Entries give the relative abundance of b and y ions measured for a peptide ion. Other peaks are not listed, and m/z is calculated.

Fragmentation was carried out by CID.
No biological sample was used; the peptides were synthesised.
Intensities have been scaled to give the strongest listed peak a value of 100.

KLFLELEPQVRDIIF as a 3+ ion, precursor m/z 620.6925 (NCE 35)
279.170 <3> y2
494.285 <9> y8++
599.348 <2> b10++
663.382 <1> y5
677.398 <1> b11++
734.912 <1> b12++
791.454 <36> b13++
847.996 <100> b14++
873.508 <5> b7

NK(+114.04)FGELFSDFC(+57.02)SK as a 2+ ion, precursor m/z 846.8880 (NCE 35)
357.188 <34> b2
372.155 <1> y6++
394.175 <11> y3
402.206 <1> b6++
502.231 <1> y8++
504.257 <34> b3
541.244 <29> y4
561.278 <4> b4
576.770 <4> b9++
656.271 <18> y5
668.798 <1> y11++
690.321 <21> b5
730.319 <2> b11++
743.303 <55> y6
773.835 <2> b12++
789.867 <60> y12++
803.405 <31> b6
890.371 <59> y7
950.473 <30> b7
1003.455 <47> y8
1037.505 <8> b8
1132.498 <12> y9
1152.532 <17> b9
1189.519 <85> y10
1299.600 <9> b10
1336.588 <100> y11
1459.631 <6> b11
1546.663 <3> b12

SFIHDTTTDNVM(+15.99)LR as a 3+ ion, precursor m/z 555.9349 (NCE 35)
175.119 <5> y1
235.108 <8> b2
267.657 <3> y4++
288.203 <22> y2
324.679 <11> y5++
351.166 <3> b6++
382.192 <14> y6++
401.690 <11> b7++
432.716 <32> y7++
435.238 <100> y3
452.214 <11> b8++
483.240 <5> y8++
485.251 <5> b4
509.727 <43> b9++
534.307 <41> y4
566.749 <16> b10++
616.283 <65> b11++
648.350 <35> y5
659.806 <3> y11++
689.801 <14> b12++
701.325 <5> b6
716.348 <22> y12++
746.343 <16> b13++
763.377 <24> y6
802.373 <22> b7
864.424 <8> y7
903.421 <5> b8
1018.448 <11> b9
1132.491 <5> b10

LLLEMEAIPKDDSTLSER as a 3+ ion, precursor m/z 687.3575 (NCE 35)
227.175 <6> b2
340.259 <3> b3
391.194 <3> y3
461.709 <1> y8++
469.302 <4> b4
504.278 <1> y4
525.757 <3> y9++
569.831 <2> b10++
574.283 <21> y10++
605.325 <5> y5
627.344 <1> b11++
630.825 <11> y11++
666.344 <11> y12++
728.374 <3> b13++
729.385 <2> b6
730.865 <8> y13++
778.897 <2> b14++
796.385 <16> y14++
800.422 <4> b7
807.384 <2> y7
860.907 <30> y15++
878.956 <1> b16++
913.506 <7> b8
917.449 <100> y16++
922.411 <2> y8
943.477 <2> b17++
973.991 <4> y17++

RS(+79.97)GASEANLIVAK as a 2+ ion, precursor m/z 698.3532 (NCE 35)
218.150 <40> y2
317.218 <74> y3
324.107 <49> b2
329.218 <2> y6++
364.737 <1> y7++
370.142 <3> b7++
381.128 <4> b3
427.164 <25> b8++
429.258 <4> y8++
430.302 <38> y4
452.165 <25> b4
472.774 <2> y9++
483.706 <100> b9++
508.293 <9> y10++
536.803 <2> y11++
539.197 <5> b5
540.248 <35> b10++
543.386 <17> y5
589.782 <24> b11++
620.303 <14> y12++
625.300 <14> b12++
657.429 <17> y6
668.240 <28> b6
728.466 <31> y7
739.277 <14> b7
853.320 <43> b8
857.509 <18> y8
944.541 <35> y9
966.404 <77> b9
1015.578 <8> y10
1072.600 <69> y11
1079.488 <86> b10
1178.557 <70> b11
1239.598 <6> y12
1249.594 <50> b12

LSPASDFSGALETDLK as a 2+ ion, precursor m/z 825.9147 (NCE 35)
476.271 <2> y4
605.314 <3> y5
718.341 <4> b7
725.857 <100> y14++
769.373 <2> y15++
789.435 <1> y7
805.373 <1> b8
846.457 <5> y8
933.431 <7> b10
1046.515 <1> b11
1080.557 <4> y10
1175.558 <2> b12
1195.584 <3> y11
1282.616 <4> y12
1391.633 <1> b14
1450.706 <1> y14

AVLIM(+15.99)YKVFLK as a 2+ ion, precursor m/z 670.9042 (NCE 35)
260.197 <9> y2
284.197 <18> b3
317.718 <2> y5++
397.281 <7> b4
399.250 <1> y6++
407.265 <14> y3
418.241 <2> b7++
467.775 <5> b8++
472.767 <14> y7++
506.334 <18> y4
529.309 <32> y8++
541.309 <4> b9++
544.316 <6> b5
585.851 <100> y9++
597.851 <4> b10++
634.429 <14> y5
635.386 <13> y10++
707.380 <6> b6
797.492 <24> y6
835.475 <5> b7
934.543 <14> b8
944.527 <38> y7
1057.611 <19> y8
1081.611 <11> b9
1170.696 <11> y9
1194.696 <16> b10

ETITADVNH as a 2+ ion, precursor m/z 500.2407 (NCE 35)
156.077 <1> y1
231.098 <4> b2
270.120 <13> y2
328.654 <6> y6++
344.182 <3> b3
369.188 <23> y3
385.196 <17> y7++
435.719 <1> y8++
445.229 <4> b4
484.215 <100> y4
516.266 <2> b5
555.252 <66> y5
631.293 <2> b6
656.300 <75> y6
769.384 <14> y7

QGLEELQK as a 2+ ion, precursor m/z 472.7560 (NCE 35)
147.113 <24> y1
186.087 <3> b2
259.153 <7> y4++
275.171 <20> y2
299.171 <11> b3
380.216 <15> y6++
388.255 <42> y3
408.727 <2> y7++
428.214 <8> b4
517.298 <100> y4
557.257 <3> b5
646.341 <50> y5
670.341 <4> b6
759.425 <14> y6
798.399 <7> b7
816.446 <6> y7

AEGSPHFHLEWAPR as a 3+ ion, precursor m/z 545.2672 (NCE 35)
201.087 <7> b2
343.209 <2> y3
345.140 <3> b4
386.211 <1> y6++
432.193 <1> b8++
454.741 <1> y7++
488.735 <5> b9++
528.275 <4> y8++
529.288 <9> y4
553.257 <1> b10++
596.804 <3> y9++
645.331 <30> y10++
646.296 <13> b11++
658.331 <4> y5
688.847 <4> y11++
717.357 <100> y12++
771.415 <2> y6
781.879 <3> y13++
863.379 <2> b8

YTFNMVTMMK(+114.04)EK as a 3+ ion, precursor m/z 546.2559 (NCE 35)
259.650 <1> y3++
265.118 <16> b2
276.155 <5> y2
325.171 <4> y4++
390.691 <13> y5++
412.187 <1> b3
441.215 <28> y6++
490.749 <4> y7++
518.293 <30> y3
526.230 <6> b4
613.291 <7> y9++
649.334 <36> y4
657.270 <23> b5
681.306 <1> b10++
686.825 <100> y10++
737.349 <13> y11++
745.827 <1> b11++
756.339 <8> b6
780.374 <17> y5
857.386 <4> b7
881.422 <36> y6
980.490 <2> y7
988.427 <3> b8